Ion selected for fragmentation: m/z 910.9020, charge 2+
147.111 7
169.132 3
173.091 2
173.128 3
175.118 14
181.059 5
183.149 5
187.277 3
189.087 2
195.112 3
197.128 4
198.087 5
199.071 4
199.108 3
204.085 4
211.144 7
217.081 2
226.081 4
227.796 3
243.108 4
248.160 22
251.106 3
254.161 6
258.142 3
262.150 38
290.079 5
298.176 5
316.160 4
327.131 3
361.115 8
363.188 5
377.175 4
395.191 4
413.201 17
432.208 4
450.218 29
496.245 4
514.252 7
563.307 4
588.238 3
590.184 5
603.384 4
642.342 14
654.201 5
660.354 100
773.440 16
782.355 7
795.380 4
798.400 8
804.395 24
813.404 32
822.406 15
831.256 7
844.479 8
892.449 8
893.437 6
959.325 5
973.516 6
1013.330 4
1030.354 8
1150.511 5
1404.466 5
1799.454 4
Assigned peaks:
147.11 → y1
248.16 → y2
363.19 → y3
450.22 → y4
563.31 → y5
660.35 → y6
773.44 → y7
844.48 → y8
973.52 → y9
243.11 → b2
432.21 → y4-H2O
642.34 → y6-H2O
226.08 → b2-NH3
327.13 → b3-NH3
831.26 → b7-NH3
959.33 → b8-H2O
1030.35 → b9-H2O
316.16 → a3
183.15 → internal-LP-CO
189.09 → internal-TD-CO
199.07 → internal-TD-H2O
211.14 → internal-LP
217.08 → internal-TD
290.08 → internal-C(+57.02)E
298.18 → internal-PLS
361.12 → internal-C(+57.02)EA
413.20 → internal-PLSD
514.25 → internal-PLSDT
Candidates: {"QNTDDNC(+57.02)EALPLSDTK": "firm"}
Mods: carbamidomethylation on C7; Formula: C72H117N21O32S; Monoisotopic mass: 1819.7894 Da; Share of listed intensity explained: 55%; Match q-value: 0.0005; From protein: Uncharacterized protein (g.18179, A0A1B6FYU9); Residues: 142-157

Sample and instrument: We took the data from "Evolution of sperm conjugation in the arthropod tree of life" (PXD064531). Sample conditions: organism: Cuerna striata; material: spermatostyles (pooled from several males); extract: SDS-PAGE gel slice, in-gel tryptic digest; fraction: gel slice 2. Proteolysis was carried out with trypsin. Instrument: Orbitrap Fusion Lumos.